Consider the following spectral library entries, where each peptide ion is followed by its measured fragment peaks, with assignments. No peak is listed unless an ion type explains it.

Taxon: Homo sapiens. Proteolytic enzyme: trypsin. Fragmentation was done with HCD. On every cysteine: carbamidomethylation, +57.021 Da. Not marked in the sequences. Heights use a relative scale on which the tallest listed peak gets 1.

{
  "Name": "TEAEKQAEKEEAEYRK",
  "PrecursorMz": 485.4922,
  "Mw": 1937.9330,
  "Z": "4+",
  "peaks": [[102.054, 0.265, "imm E"], [129.102, 0.616, "y1-H2O"], [147.113, 0.142, "y1"], [203.102, 1.000, "a2"], [213.087, 0.079, "b2-H2O"], [231.097, 0.511, "b2"], [457.240, 0.119, "internal AEKQ"], [466.282, 0.190, "y3"], [503.601, 0.254, "y12(3+)"], [526.774, 0.150, "y8(2+)"], [546.615, 0.138, "y13(3+)"], [570.286, 0.725, "y14(3+)"], [570.621, 0.876, "y14(3+)+i"], [613.299, 0.563, "y15(3+)"], [626.813, 0.366, "y10(2+)"], [666.368, 0.184, "y5"], [681.847, 0.091, "y11-H2O(2+)"], [795.414, 0.231, "y6"]]
}
Match confidence: 0.99

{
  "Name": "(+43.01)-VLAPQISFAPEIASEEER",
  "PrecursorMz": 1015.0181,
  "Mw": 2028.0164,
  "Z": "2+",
  "peaks": [[198.123, 0.048, "internal PQ-CO"], [226.118, 0.601, "internal PQ"], [242.149, 0.040, "internal QI"], [256.165, 0.722, "b2"], [297.155, 0.054, "internal APQ"], [304.161, 0.052, "y2"], [327.202, 0.260, "b3"], [339.202, 0.568, "internal PQI"], [410.239, 0.076, "internal LAPQ"], [426.234, 0.165, "internal PQIS"], [433.204, 0.044, "y3"], [552.315, 0.036, "b5"], [573.305, 0.052, "internal PQISF"], [644.340, 0.188, "internal PQISFA"], [649.277, 0.086, "y5"], [665.394, 0.078, "b6"], [720.309, 0.111, "y6"], [833.395, 0.060, "y7"], [843.404, 0.065, "y15-NH3(2+)"], [851.916, 0.496, "y15(2+)"], [887.434, 0.062, "y16(2+)"], [1059.493, 1.000, "y9"], [1130.530, 0.487, "y10"], [1277.599, 0.277, "y11"], [1346.618, 0.084, "y12-H2O"], [1347.616, 0.102, "y12-H2O+i"], [1364.631, 0.636, "y12"], [1477.717, 0.236, "y13"], [1702.828, 0.517, "y15"]]
}
Match confidence: 0.99

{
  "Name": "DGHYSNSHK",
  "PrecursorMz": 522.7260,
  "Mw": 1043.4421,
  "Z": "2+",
  "peaks": [[101.107, 0.033, "imm K"], [110.071, 1.000, "imm H"], [129.102, 0.262, "y1-H2O"], [130.086, 0.134, "y1-NH3"], [147.112, 0.335, "y1"], [195.085, 0.074, "internal GH"], [266.160, 0.071, "y2-H2O"], [282.118, 0.079, "a3"], [284.170, 0.125, "y2"], [292.102, 0.183, "b3-H2O"], [301.127, 0.067, "internal HY"], [310.114, 0.734, "b3"], [371.198, 0.074, "y3"], [427.694, 0.113, "y7-H2O(2+)"], [428.190, 0.043, "y7-NH3(2+)"], [436.703, 0.652, "y7(2+)"], [445.178, 0.044, "a4"], [449.672, 0.034, "b8(2+)"], [456.704, 0.032, "y8-NH3(2+)"], [465.212, 0.251, "y8(2+)"], [473.171, 0.097, "b4"], [513.720, 0.630, "precursor-H2O(2+)"], [554.262, 0.115, "y5-H2O"], [572.278, 0.400, "y5"], [717.331, 0.143, "y6-H2O"], [735.339, 0.700, "y6"], [761.284, 0.185, "b7"], [898.327, 0.071, "b8"]]
}
Match confidence: 0.99

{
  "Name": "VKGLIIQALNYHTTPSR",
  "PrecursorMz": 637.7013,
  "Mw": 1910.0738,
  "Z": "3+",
  "peaks": [[110.072, 0.202, "imm H"], [136.077, 0.140, "imm Y"], [143.119, 0.115, "internal GL-CO"], [171.114, 0.145, "internal GL"], [175.120, 0.244, "y1"], [199.181, 0.226, "internal LI-CO"], [211.145, 0.088, "b2-NH3"], [227.176, 0.173, "internal LI"], [228.172, 0.270, "b2"], [242.151, 0.308, "internal IQ"], [284.198, 0.644, "internal GLI"], [299.174, 0.110, "internal ALN"], [299.210, 0.159, "internal KGL"], [313.188, 0.278, "internal IQA"], [340.679, 0.149, "y6-H2O(2+)"], [342.179, 0.123, "y3-NH3"], [349.684, 0.122, "y6(2+)"], [355.235, 0.163, "internal IIQ"], [359.205, 0.653, "y3"], [370.283, 0.096, "a4"], [397.283, 0.110, "internal GLII"], [398.280, 0.146, "b4"], [426.272, 0.110, "internal IIQA"], [460.254, 0.483, "y4"], [483.369, 0.075, "a5"], [511.364, 0.106, "b5"], [543.292, 0.085, "y5-H2O"], [561.301, 1.000, "y5"], [571.292, 0.101, "y10-H2O(2+)"], [580.299, 0.137, "y10(2+)"], [635.323, 0.208, "y11-H2O(2+)"], [635.818, 0.300, "y11-NH3(2+)"], [680.351, 0.168, "y6-H2O"], [692.358, 0.077, "y12-NH3(2+)"], [698.361, 0.881, "y6"], [700.871, 0.184, "y12(2+)"], [757.413, 0.088, "y13(2+)"], [842.471, 0.084, "y15(2+)"], [861.425, 0.426, "y7"], [958.445, 0.089, "y8-NH3"], [975.469, 0.675, "y8"], [1088.553, 0.486, "y9"], [1142.567, 0.112, "y10-NH3"], [1159.591, 0.631, "y10"], [1269.641, 0.081, "y11-H2O"], [1270.627, 0.192, "y11-NH3"], [1287.650, 0.428, "y11"], [1400.731, 0.154, "y12"]]
}
Match confidence: 0.98